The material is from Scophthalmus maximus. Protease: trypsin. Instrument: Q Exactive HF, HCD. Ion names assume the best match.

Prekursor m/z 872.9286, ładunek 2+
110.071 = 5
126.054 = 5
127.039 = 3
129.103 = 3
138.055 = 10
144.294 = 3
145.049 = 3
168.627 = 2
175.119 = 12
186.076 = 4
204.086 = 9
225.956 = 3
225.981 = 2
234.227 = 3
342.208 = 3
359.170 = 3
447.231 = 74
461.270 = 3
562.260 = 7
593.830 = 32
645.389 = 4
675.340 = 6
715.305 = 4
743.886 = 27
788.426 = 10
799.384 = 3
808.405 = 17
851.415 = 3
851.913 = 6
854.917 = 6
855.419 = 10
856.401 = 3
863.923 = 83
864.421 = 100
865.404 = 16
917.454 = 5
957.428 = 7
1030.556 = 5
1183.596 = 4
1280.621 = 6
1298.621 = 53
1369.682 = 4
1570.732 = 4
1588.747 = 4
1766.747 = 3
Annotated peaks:
ion	m/z
y1	175.12
y3-NH3	359.17
y4	447.23
y5	562.26
y10²⁺	593.83
y6	675.34
b6	715.31
y13²⁺	743.89
y7	788.43
y14²⁺	808.41
p-H2O²⁺	863.92
p-NH3²⁺	864.42
b8	957.43
y9	1030.56
b10	1183.60
b11-H2O	1280.62
b11	1298.62
b14	1570.73
Top candidate: EEQGDRLELLDANSR
How sure: confident, 99%
Lower-ranked matches: none found
Modified residues: none
Elemental formula: C70H117N23O29
Precursor mass error: +2.2 ppm
Intensity explained: 78%
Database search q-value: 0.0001
Measured neutral mass: 1743.843 Da